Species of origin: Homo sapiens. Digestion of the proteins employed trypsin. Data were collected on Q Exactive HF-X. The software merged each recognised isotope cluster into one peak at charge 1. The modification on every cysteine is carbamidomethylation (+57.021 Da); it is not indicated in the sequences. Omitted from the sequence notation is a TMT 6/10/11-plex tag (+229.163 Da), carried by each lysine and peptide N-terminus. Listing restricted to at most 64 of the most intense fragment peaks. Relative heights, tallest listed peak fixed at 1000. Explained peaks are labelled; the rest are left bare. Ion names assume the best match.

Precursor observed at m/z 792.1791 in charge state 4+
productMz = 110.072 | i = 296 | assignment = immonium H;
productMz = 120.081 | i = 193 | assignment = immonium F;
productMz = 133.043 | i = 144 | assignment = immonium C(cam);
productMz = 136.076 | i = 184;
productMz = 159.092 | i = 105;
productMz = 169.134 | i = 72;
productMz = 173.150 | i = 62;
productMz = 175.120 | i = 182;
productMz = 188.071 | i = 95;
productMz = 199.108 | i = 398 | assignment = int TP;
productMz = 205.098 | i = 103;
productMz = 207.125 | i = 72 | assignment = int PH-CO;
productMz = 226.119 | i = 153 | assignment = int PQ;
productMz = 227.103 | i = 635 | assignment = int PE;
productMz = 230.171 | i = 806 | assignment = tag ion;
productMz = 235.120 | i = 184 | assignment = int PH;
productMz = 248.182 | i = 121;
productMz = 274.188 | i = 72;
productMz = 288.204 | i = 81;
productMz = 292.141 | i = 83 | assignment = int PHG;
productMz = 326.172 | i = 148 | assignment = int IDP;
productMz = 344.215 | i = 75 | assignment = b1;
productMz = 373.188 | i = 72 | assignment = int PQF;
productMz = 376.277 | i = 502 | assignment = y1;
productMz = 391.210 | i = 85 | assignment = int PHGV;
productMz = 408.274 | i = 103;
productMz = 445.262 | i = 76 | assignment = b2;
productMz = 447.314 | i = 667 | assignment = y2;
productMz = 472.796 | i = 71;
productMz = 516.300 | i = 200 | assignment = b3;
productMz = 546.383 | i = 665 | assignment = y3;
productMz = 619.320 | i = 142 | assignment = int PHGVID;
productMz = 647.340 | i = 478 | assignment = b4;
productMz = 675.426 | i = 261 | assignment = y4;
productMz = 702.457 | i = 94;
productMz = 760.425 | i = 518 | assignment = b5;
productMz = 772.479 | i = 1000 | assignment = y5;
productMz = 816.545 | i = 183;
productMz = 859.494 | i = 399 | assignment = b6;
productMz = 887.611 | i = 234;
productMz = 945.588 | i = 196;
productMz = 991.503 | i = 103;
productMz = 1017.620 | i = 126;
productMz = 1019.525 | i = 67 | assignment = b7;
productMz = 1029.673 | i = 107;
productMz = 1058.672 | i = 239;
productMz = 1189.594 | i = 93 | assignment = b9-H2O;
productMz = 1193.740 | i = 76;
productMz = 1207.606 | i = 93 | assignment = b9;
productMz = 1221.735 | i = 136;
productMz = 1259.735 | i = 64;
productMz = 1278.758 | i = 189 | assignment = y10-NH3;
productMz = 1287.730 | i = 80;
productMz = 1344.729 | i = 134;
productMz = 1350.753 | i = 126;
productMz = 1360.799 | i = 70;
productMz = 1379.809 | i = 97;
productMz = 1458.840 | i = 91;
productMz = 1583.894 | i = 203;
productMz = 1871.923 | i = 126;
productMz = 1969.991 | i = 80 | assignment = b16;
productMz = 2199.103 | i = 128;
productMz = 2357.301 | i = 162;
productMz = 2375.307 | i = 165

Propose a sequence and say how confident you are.
#1 NTAMLVCSTPQFPHGVIDPVPEVAK 99%